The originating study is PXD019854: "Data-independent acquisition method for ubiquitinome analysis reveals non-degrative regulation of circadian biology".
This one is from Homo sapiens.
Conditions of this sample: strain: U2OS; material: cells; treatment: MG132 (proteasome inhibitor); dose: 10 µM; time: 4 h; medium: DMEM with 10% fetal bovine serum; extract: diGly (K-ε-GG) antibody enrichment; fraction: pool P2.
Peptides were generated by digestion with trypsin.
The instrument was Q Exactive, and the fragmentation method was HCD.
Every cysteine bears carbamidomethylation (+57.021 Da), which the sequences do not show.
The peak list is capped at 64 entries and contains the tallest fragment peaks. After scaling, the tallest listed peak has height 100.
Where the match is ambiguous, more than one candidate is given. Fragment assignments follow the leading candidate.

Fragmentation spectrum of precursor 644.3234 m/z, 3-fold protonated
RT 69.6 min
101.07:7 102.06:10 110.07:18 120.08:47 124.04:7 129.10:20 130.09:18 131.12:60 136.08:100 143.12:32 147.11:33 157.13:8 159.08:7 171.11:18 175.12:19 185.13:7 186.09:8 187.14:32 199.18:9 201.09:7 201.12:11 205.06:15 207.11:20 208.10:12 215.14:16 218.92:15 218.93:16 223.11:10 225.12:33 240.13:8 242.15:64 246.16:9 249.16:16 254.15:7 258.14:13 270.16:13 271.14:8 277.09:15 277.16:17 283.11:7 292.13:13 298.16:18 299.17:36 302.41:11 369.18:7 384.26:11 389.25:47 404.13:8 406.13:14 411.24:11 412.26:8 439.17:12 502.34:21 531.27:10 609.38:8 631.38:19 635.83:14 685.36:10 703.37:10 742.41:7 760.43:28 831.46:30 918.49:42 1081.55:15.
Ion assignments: 147.11 [y1 +K]; 389.25 [y2 +K(gg)]; 502.34 [y3 +L]; 631.38 [y4 +E]; 760.43 [y5 +E]; 831.46 [y6 +A]; 918.49 [y7 +S]; 1081.55 [y8 +Y]; 242.15 [b2 +LQ]; 299.17 [b3 +G]; 412.26 [b4 +I]; 129.10 [y1-H2O]; 130.09 [y1-NH3]; 742.41 [y5-H2O]; 225.12 [b2-NH3]; 384.26 [a4]; 143.12 [internal-GI-CO]; 159.08 [internal-SA]; 171.11 [internal-GI]; 186.09 [internal-QG]; 201.09 [internal-AE]; 201.12 [internal-IS]; 205.06 [internal-GM(ox)]; 240.13 [internal-GIS-H2O]; 258.14 [internal-GIS]; 292.13 [internal-SFG]; 439.17 [internal-SFGM(ox)]; 101.07 [Q immonium]; 102.06 [E immonium]; 120.08 [F immonium]; 136.08 [Y immonium]
Candidates, best first: {"LQGISFGM(ox)YSAEELK(gg)K": 0.99}
Modified residues: oxidation on M8 and a diglycine remnant of ubiquitin on K15
Explained intensity: 62%
Bonds covered: 11 of 15
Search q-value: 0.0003
From protein: DNA-directed RNA polymerase I subunit RPA1 (POLR1A, O95602)
Neutral mass: 1929.948 Da